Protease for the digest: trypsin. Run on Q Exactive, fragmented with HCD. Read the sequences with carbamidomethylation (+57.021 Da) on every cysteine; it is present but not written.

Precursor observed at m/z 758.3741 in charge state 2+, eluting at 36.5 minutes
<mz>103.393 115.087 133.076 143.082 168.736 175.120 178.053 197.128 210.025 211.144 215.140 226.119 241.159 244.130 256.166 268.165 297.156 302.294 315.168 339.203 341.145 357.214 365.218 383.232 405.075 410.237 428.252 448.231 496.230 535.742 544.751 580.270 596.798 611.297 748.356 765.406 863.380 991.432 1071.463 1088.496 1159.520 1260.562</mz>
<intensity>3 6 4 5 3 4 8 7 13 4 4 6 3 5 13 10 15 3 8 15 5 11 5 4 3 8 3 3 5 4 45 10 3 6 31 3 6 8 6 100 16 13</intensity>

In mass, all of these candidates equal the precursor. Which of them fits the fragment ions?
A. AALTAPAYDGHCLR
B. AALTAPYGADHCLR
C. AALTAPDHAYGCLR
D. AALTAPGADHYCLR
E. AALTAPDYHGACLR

D: AALTAPGADHYCLR. Matched b and y ions stand at 13 for A, 13 for B, 13 for C, 16 for D and 13 for E.

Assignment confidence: 99%
Assigned peaks:
a2+: 115.09
b2+: 143.08
y1+: 175.12
internal LT-H2O: 197.13
internal LT: 215.14
internal APG: 226.12
b3+: 256.17
internal APGA: 297.16
b4-H2O+: 339.20
internal PGAD: 341.15
b4+: 357.21
internal LTAP: 383.23
b5-H2O+: 410.24
b5+: 428.25
y3+: 448.23
y8++: 496.23
y9-H2O++: 535.74
y9++: 544.75
y10++: 580.27
y4+: 611.30
y5+: 748.36
y6+: 863.38
y8+: 991.43
y9-NH3+: 1071.46
y9+: 1088.50
y10+: 1159.52
y11+: 1260.56